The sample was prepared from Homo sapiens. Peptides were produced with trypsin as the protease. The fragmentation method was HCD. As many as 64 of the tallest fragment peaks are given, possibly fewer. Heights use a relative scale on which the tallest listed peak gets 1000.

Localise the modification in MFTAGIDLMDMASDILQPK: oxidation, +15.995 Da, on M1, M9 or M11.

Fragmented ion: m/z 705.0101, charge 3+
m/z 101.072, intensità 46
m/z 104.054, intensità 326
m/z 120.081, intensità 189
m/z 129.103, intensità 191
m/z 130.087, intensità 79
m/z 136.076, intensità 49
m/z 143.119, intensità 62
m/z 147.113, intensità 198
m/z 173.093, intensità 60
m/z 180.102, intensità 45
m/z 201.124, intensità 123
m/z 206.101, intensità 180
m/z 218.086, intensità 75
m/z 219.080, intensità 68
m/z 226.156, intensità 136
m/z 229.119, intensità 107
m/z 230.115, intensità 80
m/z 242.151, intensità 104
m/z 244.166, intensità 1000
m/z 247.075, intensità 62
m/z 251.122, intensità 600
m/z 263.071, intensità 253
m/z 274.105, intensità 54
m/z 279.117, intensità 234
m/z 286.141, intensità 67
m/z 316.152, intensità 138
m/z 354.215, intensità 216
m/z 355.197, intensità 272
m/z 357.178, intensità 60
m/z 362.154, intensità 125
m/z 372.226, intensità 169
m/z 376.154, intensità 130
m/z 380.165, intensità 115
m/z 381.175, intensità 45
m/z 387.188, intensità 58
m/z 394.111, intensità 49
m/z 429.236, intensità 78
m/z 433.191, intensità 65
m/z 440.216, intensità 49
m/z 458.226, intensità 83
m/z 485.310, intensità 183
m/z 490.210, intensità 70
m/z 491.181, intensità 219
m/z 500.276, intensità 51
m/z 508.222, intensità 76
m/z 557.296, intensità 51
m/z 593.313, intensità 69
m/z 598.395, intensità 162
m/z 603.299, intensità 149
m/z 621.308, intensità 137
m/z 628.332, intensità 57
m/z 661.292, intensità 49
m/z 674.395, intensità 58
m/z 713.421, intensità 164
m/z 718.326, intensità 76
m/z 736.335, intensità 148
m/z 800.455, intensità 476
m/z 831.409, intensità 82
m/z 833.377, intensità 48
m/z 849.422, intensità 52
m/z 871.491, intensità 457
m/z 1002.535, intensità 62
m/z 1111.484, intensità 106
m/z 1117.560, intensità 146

Assigned site M9: MFTAGIDLM[Oxidation]DMASDILQPK. Localization to M9 is in line with y9 at 1002.535, b10 at 1111.484 and y10 at 1117.560; localization to M11 is not. The fragment evidence, b2 at 279.117, b6 at 621.308 and b7 at 736.335, agrees with M9 but not with M1.

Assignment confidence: 0.99
Fragment matches: imm(Q) (101.072), imm(M) (104.054), imm(F) (120.081), y1-H2O (129.103), y1-NH3 (130.087), y1 (147.113), int(TA) (173.093), int(ID-CO) (201.124), int(DM-CO) (219.080), y2-H2O (226.156), int(ID) (229.119), int(TAG) (230.115), int(LQ) (242.151), y2 (244.166), int(DM) (247.075), a2 (251.122), int(M[Oxidation]D) (263.071), int(ASD) (274.105), b2 (279.117), int(GID) (286.141), int(SDI) (316.152), y3-H2O (354.215), y3-NH3 (355.197), int(AGID) (357.178), b3-H2O (362.154), y3 (372.226), int(DLM[Oxidation]) (376.154), b3 (380.165), int(ASDI) (387.188), int(M[Oxidation]DM) (394.111), int(SDIL) (429.236), b4-H2O (433.191), y4 (485.310), b5-H2O (490.210), int(DLM[Oxidation]D) (491.181), b5 (508.222), a6 (593.313), y5 (598.395), b6-H2O (603.299), b6 (621.308), y6 (713.421), b7-H2O (718.326), b7 (736.335), y7 (800.455), b8-H2O (831.409), b8 (849.422), y8 (871.491), y9 (1002.535), b10 (1111.484), y10 (1117.560)